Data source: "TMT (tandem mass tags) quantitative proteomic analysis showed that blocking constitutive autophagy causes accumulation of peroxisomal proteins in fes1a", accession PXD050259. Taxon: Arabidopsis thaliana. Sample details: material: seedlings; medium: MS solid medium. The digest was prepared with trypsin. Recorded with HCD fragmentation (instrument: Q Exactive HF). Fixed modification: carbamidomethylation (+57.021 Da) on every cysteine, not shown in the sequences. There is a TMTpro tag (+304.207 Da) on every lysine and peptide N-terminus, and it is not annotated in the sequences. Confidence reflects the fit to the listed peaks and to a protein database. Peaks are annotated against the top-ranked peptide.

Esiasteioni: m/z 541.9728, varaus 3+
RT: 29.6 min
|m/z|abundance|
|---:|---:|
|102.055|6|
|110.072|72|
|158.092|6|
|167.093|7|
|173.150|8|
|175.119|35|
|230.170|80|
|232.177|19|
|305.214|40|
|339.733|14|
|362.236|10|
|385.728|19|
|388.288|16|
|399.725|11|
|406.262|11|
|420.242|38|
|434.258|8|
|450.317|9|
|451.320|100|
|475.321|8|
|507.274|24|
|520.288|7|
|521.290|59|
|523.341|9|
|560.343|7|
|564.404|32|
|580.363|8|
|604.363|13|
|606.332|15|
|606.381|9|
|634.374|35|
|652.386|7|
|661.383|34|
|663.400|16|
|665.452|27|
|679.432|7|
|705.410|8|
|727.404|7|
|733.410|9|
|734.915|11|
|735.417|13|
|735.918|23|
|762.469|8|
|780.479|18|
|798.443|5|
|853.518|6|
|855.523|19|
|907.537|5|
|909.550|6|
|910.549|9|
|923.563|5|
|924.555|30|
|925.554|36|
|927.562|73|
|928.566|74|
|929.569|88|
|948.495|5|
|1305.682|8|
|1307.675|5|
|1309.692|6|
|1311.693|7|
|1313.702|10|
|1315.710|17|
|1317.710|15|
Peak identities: 102.055 is immonium E | 110.072 is immonium H | 305.214 is whole tag | 362.236 is b1 | 399.725 is b5(2+) | 451.320 is y1 | 475.321 is b2 | 580.363 is y2 | 604.363 is b3 | 661.383 is b4 | 663.400 is y3-CH4SO | 727.404 is y3 | 762.469 is y4-CH4SO | 798.443 is b5
Peptide: GLEGHVM(+15.99)EK
Confidence in the match: secure
PTMs: oxidation on M7; Chemical formula: C58[13C]14H120N14[15N]4O21S; Precursor mass error: +1.1 ppm; Share of listed intensity explained: 25%; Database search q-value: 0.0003; Neutral mass: 1622.897 Da